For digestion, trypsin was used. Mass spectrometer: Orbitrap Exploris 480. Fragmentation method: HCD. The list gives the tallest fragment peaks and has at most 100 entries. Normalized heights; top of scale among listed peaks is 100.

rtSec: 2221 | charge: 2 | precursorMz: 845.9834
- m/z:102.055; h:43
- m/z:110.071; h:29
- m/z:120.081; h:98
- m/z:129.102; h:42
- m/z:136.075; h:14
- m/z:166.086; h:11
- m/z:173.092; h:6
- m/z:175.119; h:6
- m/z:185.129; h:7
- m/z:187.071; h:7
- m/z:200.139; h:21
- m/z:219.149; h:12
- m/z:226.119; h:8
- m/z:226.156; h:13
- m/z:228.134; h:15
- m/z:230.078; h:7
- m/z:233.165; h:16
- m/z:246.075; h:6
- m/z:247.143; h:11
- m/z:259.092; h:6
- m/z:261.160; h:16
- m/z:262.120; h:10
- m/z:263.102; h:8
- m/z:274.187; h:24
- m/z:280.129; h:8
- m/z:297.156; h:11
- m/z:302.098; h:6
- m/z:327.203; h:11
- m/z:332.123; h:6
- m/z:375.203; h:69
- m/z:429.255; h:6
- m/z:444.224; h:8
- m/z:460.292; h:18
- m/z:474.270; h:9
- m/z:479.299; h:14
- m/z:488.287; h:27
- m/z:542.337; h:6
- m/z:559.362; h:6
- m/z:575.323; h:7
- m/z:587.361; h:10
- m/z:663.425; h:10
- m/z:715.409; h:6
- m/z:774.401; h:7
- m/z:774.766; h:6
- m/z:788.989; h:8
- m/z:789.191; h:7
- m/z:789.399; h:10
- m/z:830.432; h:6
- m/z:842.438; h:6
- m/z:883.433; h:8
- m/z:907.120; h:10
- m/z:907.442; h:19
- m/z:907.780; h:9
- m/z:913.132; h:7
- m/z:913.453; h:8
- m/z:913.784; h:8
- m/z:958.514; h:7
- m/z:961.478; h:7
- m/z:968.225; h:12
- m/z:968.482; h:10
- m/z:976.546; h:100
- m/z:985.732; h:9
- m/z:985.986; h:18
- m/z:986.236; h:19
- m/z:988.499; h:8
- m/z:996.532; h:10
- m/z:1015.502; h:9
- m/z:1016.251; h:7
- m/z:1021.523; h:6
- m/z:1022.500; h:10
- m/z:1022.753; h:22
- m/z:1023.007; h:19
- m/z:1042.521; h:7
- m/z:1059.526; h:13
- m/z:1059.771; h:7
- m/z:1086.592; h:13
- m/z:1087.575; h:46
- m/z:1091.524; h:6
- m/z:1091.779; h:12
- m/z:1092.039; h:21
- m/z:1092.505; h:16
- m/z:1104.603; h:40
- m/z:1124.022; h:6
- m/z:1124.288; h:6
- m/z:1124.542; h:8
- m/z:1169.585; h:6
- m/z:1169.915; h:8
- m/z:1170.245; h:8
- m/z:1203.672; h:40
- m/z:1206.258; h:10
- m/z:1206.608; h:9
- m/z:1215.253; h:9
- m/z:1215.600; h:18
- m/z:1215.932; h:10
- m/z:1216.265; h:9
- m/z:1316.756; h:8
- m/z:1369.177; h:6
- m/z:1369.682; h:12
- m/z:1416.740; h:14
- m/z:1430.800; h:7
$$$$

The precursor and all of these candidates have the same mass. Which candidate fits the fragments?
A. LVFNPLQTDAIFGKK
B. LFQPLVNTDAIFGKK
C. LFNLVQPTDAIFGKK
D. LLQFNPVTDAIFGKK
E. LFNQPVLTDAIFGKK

Result: C, LFNLVQPTDAIFGKK.

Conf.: 99%
Matched peaks:
y4	479.299
y6	663.425
y9	976.546
y10	1104.603
y11	1203.672
y12	1316.756
y13	1430.800
b2	261.160
b3	375.203
b4	488.287
b5	587.361
b6	715.409
b13	1416.740
y1-H2O	129.102
y10-H2O	1086.592
y10-NH3	1087.575
a2	233.165
a4	460.292
a5	559.362
int. NLV	327.203
int. FNLV	474.270
imm. F	120.081